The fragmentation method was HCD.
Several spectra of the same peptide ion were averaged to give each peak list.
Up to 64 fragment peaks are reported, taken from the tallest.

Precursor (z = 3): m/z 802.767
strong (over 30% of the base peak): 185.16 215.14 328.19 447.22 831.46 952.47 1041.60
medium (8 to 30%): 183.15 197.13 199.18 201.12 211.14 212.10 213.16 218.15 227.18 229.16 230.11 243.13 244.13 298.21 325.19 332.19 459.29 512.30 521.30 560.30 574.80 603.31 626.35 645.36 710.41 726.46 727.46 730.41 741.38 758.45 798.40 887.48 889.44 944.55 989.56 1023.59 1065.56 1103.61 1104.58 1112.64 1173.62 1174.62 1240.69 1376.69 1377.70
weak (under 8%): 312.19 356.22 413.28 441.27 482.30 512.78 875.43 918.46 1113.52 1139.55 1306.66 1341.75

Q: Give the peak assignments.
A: 332.19 -> y3 +GQK, 447.22 -> y4 +N(deam), 560.30 -> y5 +L, 730.41 -> y7 +GI, 831.46 -> y8 +T, 944.55 -> y9 +L, 1041.60 -> y10 +P, 521.30 -> y10++, 1112.64 -> y11 +A, 1240.69 -> y13 +GA, 1341.75 -> y14 +T, 213.16 -> b2 +VI, 328.19 -> b3 +D, 441.27 -> b4 +I, 626.35 -> b6 +NA, 741.38 -> b7 +D, 952.47 -> b9 +PN, 1065.56 -> b10 +L, 1023.59 -> y10-H2O, 512.30 -> y10-H2O++, 512.78 -> y10-NH3++, 185.16 -> a2, 413.28 -> a4, 183.15 -> internal PL-CO, 197.13 -> internal LT-H2O, 199.18 -> internal IL-CO, 211.14 -> internal PL, 212.10 -> internal PN, 215.14 -> internal LT, 227.18 -> internal IL, 230.11 -> internal TGA, 312.19 -> internal PLT, 325.19 -> internal PNL, 482.30 -> internal PLTGI

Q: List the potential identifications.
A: VIDINADPNLTGAAPLTGILN(deam)GQK, 0.99

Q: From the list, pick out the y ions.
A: y3, y4, y5, y7, y8, y9, y10, y11, y13 and y14.